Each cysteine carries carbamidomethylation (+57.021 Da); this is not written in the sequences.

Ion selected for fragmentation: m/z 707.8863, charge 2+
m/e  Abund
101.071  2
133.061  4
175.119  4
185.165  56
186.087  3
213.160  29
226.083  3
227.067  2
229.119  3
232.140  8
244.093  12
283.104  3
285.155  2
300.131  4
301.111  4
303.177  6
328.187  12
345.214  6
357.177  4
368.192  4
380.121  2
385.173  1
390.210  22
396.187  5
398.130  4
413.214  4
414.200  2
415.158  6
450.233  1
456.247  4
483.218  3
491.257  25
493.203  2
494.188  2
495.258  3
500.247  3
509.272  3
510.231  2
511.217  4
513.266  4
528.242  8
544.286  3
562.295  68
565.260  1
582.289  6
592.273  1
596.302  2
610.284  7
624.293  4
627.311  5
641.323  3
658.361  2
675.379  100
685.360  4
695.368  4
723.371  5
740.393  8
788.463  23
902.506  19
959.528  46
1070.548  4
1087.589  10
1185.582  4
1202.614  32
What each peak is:
175.119 y(1)
232.140 y(2)
303.177 y(3)
390.210 y(4)
491.257 y(5)
562.295 y(6)
675.379 y(7)
788.463 y(8)
902.506 y(9)
959.528 y(10)
1087.589 y(11)
1202.614 y(12)
213.160 b(2)
328.187 b(3)
456.247 b(4)
513.266 b(5)
627.311 b(6)
740.393 b(7)
1185.582 y(12)-NH3
495.258 b(5)-H2O
610.284 b(6)-NH3
723.371 b(7)-NH3
185.165 a(2)
186.087 int QG
229.119 int LD
244.093 int DQ
285.155 int GNI
300.131 int QGN
357.177 int LDQ
413.214 int QGNI
414.200 int LDQG
415.158 int DQGN
101.071 Imm-Q
Candidate: VLDQGNIIATSAGR 99%
Monoisotopic mass: 1413.7576 Da
Error: +0.3 ppm
Cleavages seen: 12 of 13
From protein: Bifunctional DNA-directed RNA polymerase subunit beta-beta' (rpoBC, O25806)
Residues: 1939-1952
Protein's organism: Helicobacter pylori
Order taken from the database: V1-L2

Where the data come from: Bacterial cell lysates digested with trypsin, with phosphopeptide analysis; LC-MS/MS on Q Exactive and TripleTOF 5600 instruments. The sample: organism: Helicobacter pylori. Protein digestion was performed with trypsin.